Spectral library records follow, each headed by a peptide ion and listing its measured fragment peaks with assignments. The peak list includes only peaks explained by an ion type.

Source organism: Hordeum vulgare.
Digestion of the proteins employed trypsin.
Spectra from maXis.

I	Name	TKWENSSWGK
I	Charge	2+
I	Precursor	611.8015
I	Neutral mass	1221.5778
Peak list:
316.132	13 int(WE)
390.215	44 y3
416.231	71 b3
459.243	12 y4-H2O
477.250	45 y4
527.261	7 b4-H2O
530.238	9 b9-NH3^2
545.276	15 b4
564.280	45 y5
678.330	22 y6
728.341	7 b6-H2O
807.366	44 y7
815.372	8 b7-H2O
993.449	100 y8
How sure: 99%

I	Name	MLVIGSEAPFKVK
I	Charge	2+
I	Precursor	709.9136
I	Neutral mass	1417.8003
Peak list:
344.200	100 b3
429.292	4 a4
457.284	8 b4
472.296	6 int(PFKV)
618.404	28 y5
689.438	14 y6
818.489	6 y7
905.506	5 y8
962.534	23 y9
1075.621	12 y10
How sure: 99%